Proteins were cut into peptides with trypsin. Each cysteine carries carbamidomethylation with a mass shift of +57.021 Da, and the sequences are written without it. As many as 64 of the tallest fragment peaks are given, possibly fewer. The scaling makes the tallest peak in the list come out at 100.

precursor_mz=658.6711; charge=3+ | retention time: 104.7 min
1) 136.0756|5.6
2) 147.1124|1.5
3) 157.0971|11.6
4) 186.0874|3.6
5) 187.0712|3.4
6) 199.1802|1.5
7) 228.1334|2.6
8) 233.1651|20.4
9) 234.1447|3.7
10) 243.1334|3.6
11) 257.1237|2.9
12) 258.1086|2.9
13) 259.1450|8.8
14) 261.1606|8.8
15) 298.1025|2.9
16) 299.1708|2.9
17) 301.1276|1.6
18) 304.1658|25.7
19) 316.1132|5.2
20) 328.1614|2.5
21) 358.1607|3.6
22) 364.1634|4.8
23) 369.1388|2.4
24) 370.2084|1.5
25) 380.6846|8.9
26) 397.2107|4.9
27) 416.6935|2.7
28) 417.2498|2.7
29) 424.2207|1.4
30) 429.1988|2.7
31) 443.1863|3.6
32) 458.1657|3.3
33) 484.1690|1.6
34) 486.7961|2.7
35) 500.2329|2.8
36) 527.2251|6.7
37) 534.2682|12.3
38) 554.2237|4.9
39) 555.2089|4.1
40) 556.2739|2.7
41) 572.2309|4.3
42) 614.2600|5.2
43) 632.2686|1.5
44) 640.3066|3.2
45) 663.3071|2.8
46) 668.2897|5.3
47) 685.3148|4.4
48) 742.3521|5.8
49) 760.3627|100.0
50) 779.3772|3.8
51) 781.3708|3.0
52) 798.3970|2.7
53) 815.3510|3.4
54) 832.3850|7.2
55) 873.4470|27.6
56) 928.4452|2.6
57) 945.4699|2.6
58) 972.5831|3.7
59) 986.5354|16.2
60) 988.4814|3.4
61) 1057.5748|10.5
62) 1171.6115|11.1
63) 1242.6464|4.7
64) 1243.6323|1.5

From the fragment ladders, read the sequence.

The precursor ion (m/z 658.6711, charge 3+) has a neutral mass of 1972.991 Da.

y ions: C-terminus first, starting mass water plus a proton (19.018):
y1 147.1124: +128.0946 = K
y2 234.1447: +87.0323 = S
y3 397.2107: +163.0660 = Y
y4 534.2682: +137.0575 = H
y5 663.3071: +129.0389 = E
y6 760.3627: +97.0556 = P
y7 873.4470: +113.0843 = L/I
y8 986.5354: +113.0884 = L/I
y9 1057.5748: +71.0394 = A
y10 1171.6115: +114.0367 = N
y11 1242.6464: +71.0349 = A
Step from the final y ion to the whole peptide (MH+): 731.35 = a gap of unknown composition

From the N-terminus, the b series, with one proton (1.007) as its origin:
b ion 157.0971: +156.0898 = a mass that would fit R, or G + V
b ion 304.1658: +147.0687 = F
b ion 417.2498: +113.0840 = L/I
b ion 988.4814: +571.2316 = a gap of unknown composition

Joining the ladders at b 417.2498 and y 1242.6464: 315.11 = a mass that would fit E + W

Partial sequence: [156.0898 Da]FL[315.11 Da]ANALLPEHYSK. Leu and Ile weigh the same, so both are written L.

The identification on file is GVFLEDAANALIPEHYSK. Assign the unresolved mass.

Gap 156.0898 -> GV (156.090)
Gap 315.11 -> EDA (315.107)
Peptide mass: 1972.989 Da (calculated).

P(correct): 99%
Ions assigned: 760.3627 is y6 | 873.4470 is y7 | 304.1658 is b3 | 233.1651 is int FL-CO | 986.5354 is y8 | 534.2682 is y4 | 157.0971 is b2 | 1171.6115 is y10 | 1057.5748 is y9 | 380.6846 is y6^2 | 261.1606 is int FL | 527.2251 is int PEHY | 742.3521 is y6-H2O | 136.0756 is imm. Y | 614.2600 is int PEHYS | 316.1132 is int EDA | 397.2107 is y3 | 364.1634 is int PEH | 1242.6464 is y11 | 779.3772 is y14^2 | 234.1447 is y2 | 243.1334 is int LE | 186.0874 is int AN | 358.1607 is int LED | 988.4814 is b10 | 187.0712 is int DA | 298.1025 is int EDA-H2O | 257.1237 is int AAN | 299.1708 is int NAL | 258.1086 is int DAA | 663.3071 is y5 | 429.1988 is int LEDA | 417.2498 is b4 | 328.1614 is int AANA | 301.1276 is int HY | 370.2084 is int ANAL | 147.1124 is y1